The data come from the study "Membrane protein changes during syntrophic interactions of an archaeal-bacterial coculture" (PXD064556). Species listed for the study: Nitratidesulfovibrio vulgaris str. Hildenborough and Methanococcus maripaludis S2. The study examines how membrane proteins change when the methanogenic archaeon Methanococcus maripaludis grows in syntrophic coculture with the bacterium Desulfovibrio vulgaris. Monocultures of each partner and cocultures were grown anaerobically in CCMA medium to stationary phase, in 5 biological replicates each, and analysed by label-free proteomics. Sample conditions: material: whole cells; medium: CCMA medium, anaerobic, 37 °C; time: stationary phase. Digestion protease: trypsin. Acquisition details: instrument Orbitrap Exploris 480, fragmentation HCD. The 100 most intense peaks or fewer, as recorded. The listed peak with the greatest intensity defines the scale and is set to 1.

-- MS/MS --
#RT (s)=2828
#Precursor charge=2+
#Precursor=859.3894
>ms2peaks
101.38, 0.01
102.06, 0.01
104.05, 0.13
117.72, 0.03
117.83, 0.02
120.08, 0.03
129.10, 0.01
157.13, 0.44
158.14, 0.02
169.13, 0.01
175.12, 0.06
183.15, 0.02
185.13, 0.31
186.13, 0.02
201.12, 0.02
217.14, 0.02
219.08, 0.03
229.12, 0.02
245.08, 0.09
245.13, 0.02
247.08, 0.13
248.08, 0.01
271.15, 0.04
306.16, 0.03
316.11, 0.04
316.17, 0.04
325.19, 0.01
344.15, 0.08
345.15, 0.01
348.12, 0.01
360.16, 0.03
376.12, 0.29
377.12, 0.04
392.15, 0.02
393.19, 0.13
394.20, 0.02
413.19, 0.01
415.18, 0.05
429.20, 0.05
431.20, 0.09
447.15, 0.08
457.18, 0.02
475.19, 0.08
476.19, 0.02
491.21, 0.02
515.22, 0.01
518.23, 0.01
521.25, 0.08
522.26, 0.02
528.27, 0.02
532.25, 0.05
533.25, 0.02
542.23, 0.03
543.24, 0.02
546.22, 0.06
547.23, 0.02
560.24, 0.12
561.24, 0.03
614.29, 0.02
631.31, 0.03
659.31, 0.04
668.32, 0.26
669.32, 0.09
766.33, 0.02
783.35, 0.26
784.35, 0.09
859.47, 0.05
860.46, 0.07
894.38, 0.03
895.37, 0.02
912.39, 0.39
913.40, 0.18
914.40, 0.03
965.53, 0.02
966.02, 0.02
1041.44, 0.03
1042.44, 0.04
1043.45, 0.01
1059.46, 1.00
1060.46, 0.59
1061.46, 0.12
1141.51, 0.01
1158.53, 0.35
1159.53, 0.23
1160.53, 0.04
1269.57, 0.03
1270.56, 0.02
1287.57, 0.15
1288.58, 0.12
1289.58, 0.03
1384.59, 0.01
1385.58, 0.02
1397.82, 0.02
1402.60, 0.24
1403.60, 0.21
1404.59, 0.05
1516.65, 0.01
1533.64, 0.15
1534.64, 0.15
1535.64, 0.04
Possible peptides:
1) AIMDEVFEDFQSMR [very strong]
Modified residues: none; Formula: C74H112N18O25S2; Backbone bonds with an ion: 12 of 13; Source protein: Sulfite reductase, dissimilatory-type subunit beta (dsvB, P45575); Protein positions: 164-177; Organism: Nitratidesulfovibrio vulgaris; Observed mass: 1716.764 Da; Residues the ladder does not order: A1-I2
What each peak is: 175.12 (y1) | 306.16 (y2) | 393.19 (y3) | 521.25 (y4) | 668.32 (y5) | 783.35 (y6) | 912.39 (y7) | 1059.46 (y8) | 1158.53 (y9) | 1287.57 (y10) | 1402.60 (y11) | 1533.64 (y12) | 185.13 (b2) | 316.17 (b3) | 431.20 (b4) | 560.24 (b5) | 659.31 (b6) | 766.33 (y6-NH3) | 894.38 (y7-H2O) | 1041.44 (y8-H2O) | 1042.44 (y8-NH3) | 1269.57 (y10-H2O) | 1384.59 (y11-H2O) | 1385.58 (y11-NH3) | 413.19 (b4-H2O) | 542.23 (b5-H2O) | 157.13 (a2) | 532.25 (a5) | 631.31 (a6) | 201.12 (internal EV-CO) | 219.08 (internal SM) | 229.12 (internal EV) | 245.08 (internal DE) | 247.08 (internal MD) | 344.15 (internal DEV) | 360.16 (internal IMD) | 376.12 (internal MDE) | 392.15 (internal FED) | 475.19 (internal MDEV) | 491.21 (internal DEVF) | 102.06 (imm E) | 104.05 (imm M) | 120.08 (imm F) | 158.14 (a2 M+1) | 186.13 (b2 M+1) | 248.08 (internal MD M+1) | 345.15 (internal DEV M+1) | 377.12 (internal MDE M+1) | 394.20 (y3 M+1) | 476.19 (internal MDEV M+1) | 522.26 (y4 M+1) | 533.25 (a5 M+1) | 561.24 (b5 M+1) | 669.32 (y5 M+1) | 784.35 (y6 M+1) | 895.37 (y7-H2O M+1) | 913.40 (y7 M+1) | 914.40 (y7 M+2) | 1060.46 (y8 M+1) | 1061.46 (y8 M+2) | 1159.53 (y9 M+1) | 1160.53 (y9 M+2) | 1288.58 (y10 M+1) | 1289.58 (y10 M+2) | 1403.60 (y11 M+1) | 1534.64 (y12 M+1) | 1535.64 (y12 M+2)